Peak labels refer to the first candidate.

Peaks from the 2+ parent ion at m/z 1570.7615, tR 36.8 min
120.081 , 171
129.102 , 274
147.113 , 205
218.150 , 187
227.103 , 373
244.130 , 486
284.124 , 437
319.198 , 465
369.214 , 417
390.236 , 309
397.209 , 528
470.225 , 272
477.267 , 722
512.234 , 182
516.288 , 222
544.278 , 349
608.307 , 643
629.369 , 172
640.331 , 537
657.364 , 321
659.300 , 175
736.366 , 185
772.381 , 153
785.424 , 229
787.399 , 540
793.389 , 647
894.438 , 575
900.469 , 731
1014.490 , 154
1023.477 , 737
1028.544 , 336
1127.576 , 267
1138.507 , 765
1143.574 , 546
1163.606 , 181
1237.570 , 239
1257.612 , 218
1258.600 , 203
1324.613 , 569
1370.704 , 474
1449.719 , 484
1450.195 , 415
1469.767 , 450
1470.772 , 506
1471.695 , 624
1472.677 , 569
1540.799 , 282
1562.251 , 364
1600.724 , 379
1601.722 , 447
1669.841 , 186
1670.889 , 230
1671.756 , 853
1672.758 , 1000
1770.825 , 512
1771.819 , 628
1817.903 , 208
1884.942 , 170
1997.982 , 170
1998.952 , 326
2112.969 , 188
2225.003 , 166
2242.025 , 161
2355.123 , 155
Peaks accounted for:
  147.113 y1+ +K
  218.150 y2+ +A
  319.198 y3+ +T
  390.236 y4+ +A
  477.267 y5+ +S
  608.307 y6+ +M
  736.366 y7+ +Q
  793.389 y8+ +G
  894.438 y9+ +T
  1023.477 y10+ +E
  1138.507 y11+ +D
  1237.570 y12+ +V
  1324.613 y13+ +S
  1600.724 y15+ +EF
  1671.756 y16+ +A
  1770.825 y17+ +V
  2112.969 y20+ +DNI
  244.130 b2+ +KD
  470.225 b4+ +PE
  640.331 b6+ +GL
  787.399 b7+ +F
  1028.544 b9+ +LQ
  1143.574 b10+ +D
  1257.612 b11+ +N
  1370.704 b12+ +I
  1469.767 b13+ +V
  1540.799 b14+ +A
  1669.841 b15+ +E
  129.102 y1-H2O+
  227.103 b2-NH3+
  1258.600 b23-NH3++
  1562.251 precursor-NH3++
  284.124 int. PEG
  397.209 int. PEGL
  544.278 int. PEGLF
  657.364 int. PEGLFL
  120.081 imm. F
  1470.772 b13+ iso1
  1601.722 y15+ iso1
  1672.758 y16+ iso1
  1771.819 y17+ iso1
Sequence: KDPEGLFLQDNIVAEFSVDETGQMSATAK (confident, 99%)
Mods: none | Elemental formula: C136H214N34O49S | Theoretical neutral mass: 3139.5020 Da | Mass error: +2.1 ppm | Intensity explained: 73% | Cleavages seen: 24 of 28 | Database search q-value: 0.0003 | Source protein: Retinol-binding protein 4 (RBP4, P02753) | Location: 48-76 | Organism: Homo sapiens | Measured neutral mass: 3139.508 Da

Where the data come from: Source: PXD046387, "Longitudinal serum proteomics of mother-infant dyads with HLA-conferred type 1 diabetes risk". This one is from Homo sapiens. Serum proteomes were profiled longitudinally in mother-infant dyads with HLA-conferred type 1 diabetes susceptibility, where infants were weaned to extensively hydrolyzed or regular infant formula. Maternal samples were taken in pregnancy, at delivery and postpartum, and infant samples from cord blood onward, to study feeding effects, dyad correlations and perinatal and age-related changes. Sample conditions: material: cord blood serum; clinical group: HLA-conferred type 1 diabetes risk; time: birth. Digestion was done with trypsin. MS instrument: Q Exactive HF | fragmentation: HCD.